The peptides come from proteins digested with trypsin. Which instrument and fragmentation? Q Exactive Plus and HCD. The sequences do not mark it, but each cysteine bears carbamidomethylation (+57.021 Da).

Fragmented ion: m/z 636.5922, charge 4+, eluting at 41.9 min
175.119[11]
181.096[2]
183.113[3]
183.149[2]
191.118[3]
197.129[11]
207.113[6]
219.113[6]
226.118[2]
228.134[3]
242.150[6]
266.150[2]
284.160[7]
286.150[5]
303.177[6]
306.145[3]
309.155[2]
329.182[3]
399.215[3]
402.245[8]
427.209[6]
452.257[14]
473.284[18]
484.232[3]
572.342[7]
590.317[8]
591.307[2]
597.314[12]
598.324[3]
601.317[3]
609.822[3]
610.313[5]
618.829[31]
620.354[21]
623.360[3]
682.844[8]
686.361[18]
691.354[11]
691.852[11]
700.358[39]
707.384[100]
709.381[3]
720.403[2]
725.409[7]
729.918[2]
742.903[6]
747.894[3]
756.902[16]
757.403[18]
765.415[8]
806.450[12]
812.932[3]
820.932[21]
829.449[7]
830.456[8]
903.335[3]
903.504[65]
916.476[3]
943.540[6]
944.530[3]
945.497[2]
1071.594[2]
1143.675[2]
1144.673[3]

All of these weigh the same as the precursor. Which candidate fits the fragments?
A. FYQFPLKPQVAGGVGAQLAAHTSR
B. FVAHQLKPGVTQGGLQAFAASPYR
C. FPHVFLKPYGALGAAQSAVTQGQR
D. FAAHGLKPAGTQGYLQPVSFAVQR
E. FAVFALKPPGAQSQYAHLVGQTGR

Select D (FAAHGLKPAGTQGYLQPVSFAVQR). Matched b and y ion counts: 2 for A, 1 for B, 2 for C, 19 for D and 2 for E.

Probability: 99%
Peaks accounted for: {"175.12": "y1", "191.12": "a2", "197.13": "internal-PV", "219.11": "b2", "226.12": "internal-QP", "228.13": "internal-VQ", "242.15": "internal-LQ", "266.15": "internal-PVS-18", "284.16": "internal-PVS", "286.15": "y2-17", "303.18": "y2", "306.15": "internal-SFA", "399.22": "a4", "402.25": "y3", "427.21": "b4", "452.26": "y8(2+)", "473.28": "y4", "484.23": "b5", "590.32": "b12(2+)", "597.31": "b6", "609.82": "b13-18(2+)", "610.31": "b13-17(2+)", "618.83": "b13(2+)", "620.35": "y5", "691.35": "b14-18(2+)", "691.85": "b14-17(2+)", "700.36": "b14(2+)", "707.38": "y6", "725.41": "b7", "747.89": "b15-18(2+)", "756.90": "b15(2+)", "757.40": "b15(2+) 13C", "806.45": "y7", "820.93": "b16(2+)", "903.50": "y8"}